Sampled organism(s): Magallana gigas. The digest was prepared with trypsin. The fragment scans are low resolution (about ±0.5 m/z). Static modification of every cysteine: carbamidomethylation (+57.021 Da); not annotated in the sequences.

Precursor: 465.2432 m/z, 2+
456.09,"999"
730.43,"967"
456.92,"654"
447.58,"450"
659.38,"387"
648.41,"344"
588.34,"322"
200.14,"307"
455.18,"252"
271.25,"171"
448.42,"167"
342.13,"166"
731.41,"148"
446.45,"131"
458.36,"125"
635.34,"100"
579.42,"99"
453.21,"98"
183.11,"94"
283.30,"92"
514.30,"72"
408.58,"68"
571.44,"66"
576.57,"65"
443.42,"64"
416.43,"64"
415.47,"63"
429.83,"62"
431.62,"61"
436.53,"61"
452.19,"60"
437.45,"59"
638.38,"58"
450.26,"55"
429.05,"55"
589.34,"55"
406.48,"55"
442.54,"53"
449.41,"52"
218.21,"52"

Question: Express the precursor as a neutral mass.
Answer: (m/z − 1.00728) × 2 = 928.472 Da.

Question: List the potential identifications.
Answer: AQAAGDIQR (99%)

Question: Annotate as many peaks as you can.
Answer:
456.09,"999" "precursor-H2O++"
730.43,"967" "y7"
456.92,"654" "?"
447.58,"450" "?"
659.38,"387" "y6"
648.41,"344" "?"
588.34,"322" "y5"
200.14,"307" "b2"
455.18,"252" "?"
271.25,"171" "b3"
448.42,"167" "?"
342.13,"166" "b4"
731.41,"148" "y7 iso1"
446.45,"131" "?"
458.36,"125" "?"
635.34,"100" "?"
579.42,"99" "?"
453.21,"98" "?"
183.11,"94" "b2-NH3"
283.30,"92" "?"
514.30,"72" "?"
408.58,"68" "?"
571.44,"66" "?"
576.57,"65" "?"
443.42,"64" "?"
416.43,"64" "y3"
415.47,"63" "?"
429.83,"62" "y8++"
431.62,"61" "?"
436.53,"61" "?"
452.19,"60" "?"
437.45,"59" "?"
638.38,"58" "?"
450.26,"55" "?"
429.05,"55" "?"
589.34,"55" "y5 iso1"
406.48,"55" "?"
442.54,"53" "?"
449.41,"52" "?"
218.21,"52" "?"

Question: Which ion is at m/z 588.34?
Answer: m/z 588.34 represents y5, namely the last 5 residues (GDIQR), charge 1+.

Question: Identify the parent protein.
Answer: Beta-hexosaminidase bacterial type N-terminal domain-containing protein (A0A8W8HZ24), residues 751 to 759.